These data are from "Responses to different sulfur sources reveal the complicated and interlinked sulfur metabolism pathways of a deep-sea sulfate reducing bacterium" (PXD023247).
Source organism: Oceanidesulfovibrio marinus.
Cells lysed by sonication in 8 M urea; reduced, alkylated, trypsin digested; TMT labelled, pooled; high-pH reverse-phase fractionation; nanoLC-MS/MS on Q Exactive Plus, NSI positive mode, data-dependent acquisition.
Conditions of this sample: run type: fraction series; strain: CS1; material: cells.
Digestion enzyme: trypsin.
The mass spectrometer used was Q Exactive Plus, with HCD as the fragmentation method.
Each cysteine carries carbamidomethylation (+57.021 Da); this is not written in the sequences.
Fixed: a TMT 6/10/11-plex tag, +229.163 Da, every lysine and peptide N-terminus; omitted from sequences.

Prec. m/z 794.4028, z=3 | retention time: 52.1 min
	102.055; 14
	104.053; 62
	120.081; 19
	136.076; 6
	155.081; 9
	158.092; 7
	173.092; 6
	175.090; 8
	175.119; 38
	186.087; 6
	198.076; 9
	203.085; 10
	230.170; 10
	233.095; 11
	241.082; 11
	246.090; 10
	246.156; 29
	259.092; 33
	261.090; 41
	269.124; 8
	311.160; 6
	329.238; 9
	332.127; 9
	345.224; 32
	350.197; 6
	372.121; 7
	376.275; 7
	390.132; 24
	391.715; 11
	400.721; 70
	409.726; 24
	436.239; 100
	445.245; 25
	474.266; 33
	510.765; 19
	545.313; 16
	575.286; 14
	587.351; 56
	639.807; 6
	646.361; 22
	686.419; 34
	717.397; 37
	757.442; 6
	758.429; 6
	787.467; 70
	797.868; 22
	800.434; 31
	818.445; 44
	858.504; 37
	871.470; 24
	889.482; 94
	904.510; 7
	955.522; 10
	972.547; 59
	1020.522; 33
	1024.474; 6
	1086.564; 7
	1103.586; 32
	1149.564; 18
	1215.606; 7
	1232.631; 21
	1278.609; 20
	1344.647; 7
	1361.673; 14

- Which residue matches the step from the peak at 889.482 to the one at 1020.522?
  The distance between the peaks is 131.040, which fits the residue mass of methionine (M), 131.040.

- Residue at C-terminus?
  Arginine, symbol R.

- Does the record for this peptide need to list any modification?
  No, none to report.

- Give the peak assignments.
  175.119 y1 +R
246.156 y2 +A
345.224 y3 +V
474.266 y4 +E
587.351 y5 +L
686.419 y6 +V
787.467 y7 +T
858.504 y8 +A
972.547 y9 +N
1103.586 y10 +M
1232.631 y11 +E
1361.673 y12 +E
329.238 b1 +V
545.313 b3 +SE
646.361 b4 +T
717.397 b5 +A
818.445 b6 +T
889.482 b7 +A
1020.522 b8 +M
1149.564 b9 +E
1278.609 b10 +E
158.092 y1-NH3
955.522 y9-NH3
1086.564 y10-NH3
1215.606 y11-NH3
1344.647 y12-NH3
800.434 b6-H2O
871.470 b7-H2O
155.081 internal-TA-H2O
173.092 internal-TA
175.090 internal-AM-CO
186.087 internal-NA
203.085 internal-AM
233.095 internal-ME-CO
241.082 internal-EE-H2O
246.090 internal-MN
259.092 internal-EE
261.090 internal-ME
332.127 internal-AME
372.121 internal-MEE-H2O
390.132 internal-MEE
102.055 E immonium
104.053 M immonium
230.170 whole tag

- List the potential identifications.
  - VSETATAMEEMNATVLEVAR	near certain

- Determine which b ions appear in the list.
  b1, b3, b4, b5, b6, b7, b8, b9 and b10.